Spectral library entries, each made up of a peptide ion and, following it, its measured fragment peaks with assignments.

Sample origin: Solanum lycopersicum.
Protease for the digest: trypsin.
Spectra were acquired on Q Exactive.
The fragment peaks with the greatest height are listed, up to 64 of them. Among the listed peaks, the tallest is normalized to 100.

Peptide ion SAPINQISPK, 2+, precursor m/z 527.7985
(110.072 47)
(120.081 21)
(129.102 67) "y1-H2O"
(130.086 10) "y1-NH3"
(131.081 50) "a2"
(136.076 31)
(143.118 8)
(147.113 38) "y1"
(158.093 7)
(159.076 13) "b2"
(166.061 10)
(170.093 13)
(171.113 7)
(173.129 9)
(175.119 57)
(183.149 100)
(197.129 12)
(201.124 7)
(211.144 32)
(215.139 25)
(225.123 8)
(226.005 7)
(226.155 24) "y2-H2O"
(243.110 11)
(243.133 7)
(244.165 100) "y2"
(263.107 10)
(272.171 100)
(284.161 11)
(325.188 8) "PIN internal"
(331.198 40) "y3"
(356.196 7) "INQ internal"
(443.224 9) "NQIS internal"
(444.283 9) "y4"
(448.763 59) "y8++"
(453.242 14) "PINQ internal"
(472.211 14)
(572.342 10) "y5"
(585.296 32)
(653.363 8) "PINQIS internal"
(684.359 26)
(686.385 92) "y6"
(783.439 67)
(799.466 50) "y7"
(813.403 14)
(896.521 28) "y8"
Confidence: firm

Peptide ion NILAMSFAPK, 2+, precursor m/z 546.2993
(120.081 32) "imm(F)"
(129.102 17) "y1-H2O"
(130.086 7) "y1-NH3"
(136.076 7)
(141.102 6)
(147.113 6) "y1"
(155.118 22)
(157.133 8) "LA-CO internal"
(159.091 4)
(175.119 7)
(183.113 9)
(185.128 5) "LA internal"
(199.180 8)
(200.139 100) "a2"
(226.156 7) "y2-H2O"
(226.274 5)
(228.135 21) "b2"
(235.107 6) "SF internal"
(244.166 40) "y2"
(300.157 6)
(315.203 15) "y3"
(334.139 6)
(341.220 6) "b3"
(751.377 17) "y7"
(850.412 5)
(864.462 19) "y8"
Confidence: firm

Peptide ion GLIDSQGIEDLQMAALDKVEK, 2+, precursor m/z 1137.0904
(143.118 17) "a2"
(147.113 11) "y1"
(171.112 16) "b2"
(239.178 8)
(258.146 13) "y2-H2O"
(273.120 11) "SQG internal"
(276.157 10) "y2"
(284.196 11) "b3"
(375.225 16) "y3"
(386.203 9) "SQGI internal"
(388.146 10) "DSQG internal"
(399.226 17) "b4"
(486.255 18) "b5"
(501.232 11)
(503.319 51) "y4"
(614.325 9) "b6"
(618.346 42) "y5"
(671.340 30) "b7"
(731.438 23) "y6"
(802.463 64) "y7"
(830.441 11) "y15++"
(858.392 12)
(873.511 47) "y8"
(937.981 10) "y17++"
(947.523 10)
(971.492 10)
(995.487 14) "y18++"
(995.996 32) "y18++ isotope"
(1004.546 61) "y9"
(1005.564 13)
(1115.590 17) "y10-NH3"
(1128.116 11)
(1128.585 12) "precursor-NH3++"
(1129.073 13)
(1132.596 15) "y10"
(1245.690 49) "y11"
(1247.714 12)
(1360.718 38) "y12"
(1471.734 13) "b14"
(1489.766 100) "y13"
(1491.775 31)
(1602.843 11) "y14"
(1603.843 13) "y14 isotope"
(1641.808 11)
(1659.861 69) "y15"
(1760.015 11)
(1770.863 14) "b17"
(1875.968 15)
Confidence: firm

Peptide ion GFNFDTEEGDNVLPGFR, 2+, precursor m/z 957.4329
(120.081 26) "imm(F)"
(129.102 11)
(136.076 8)
(175.119 10) "y1"
(177.103 10) "a2"
(229.119 7)
(262.118 8) "FN internal"
(319.142 10) "b3"
(476.264 100) "y4"
(589.346 27) "y5"
(802.467 13) "y7"
(974.505 25) "y9"
(1103.557 15) "y10"
(1448.672 36) "y13"
(1563.693 10)
Confidence: firm

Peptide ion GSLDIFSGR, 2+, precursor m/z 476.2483
(110.071 15)
(117.066 6) "a2"
(120.081 48) "imm(F)"
(129.102 21)
(130.087 6)
(136.076 7)
(143.118 5)
(145.060 7) "b2"
(147.113 8)
(158.092 13) "y1-NH3"
(159.092 15)
(170.060 18)
(173.129 26) "SL-CO internal"
(175.119 28) "y1"
(187.108 7)
(197.129 8)
(201.124 26) "SL internal"
(215.103 7)
(215.140 7)
(225.412 5)
(229.119 18) "LD internal"
(233.165 6) "IF-CO internal"
(240.134 21) "b3-H2O"
(258.145 6) "b3"
(261.161 4) "IF internal"
(302.148 5) "y3-NH3"
(319.173 26) "y3"
(338.151 4)
(355.163 8) "b4-H2O"
(373.174 15) "b4"
(379.210 4)
(449.215 5) "y4-NH3"
(466.241 74) "y4"
(508.253 12)
(579.324 56) "y5"
(691.363 4)
(694.352 100) "y6"
(708.368 14)
(807.435 13) "y7"
Confidence: firm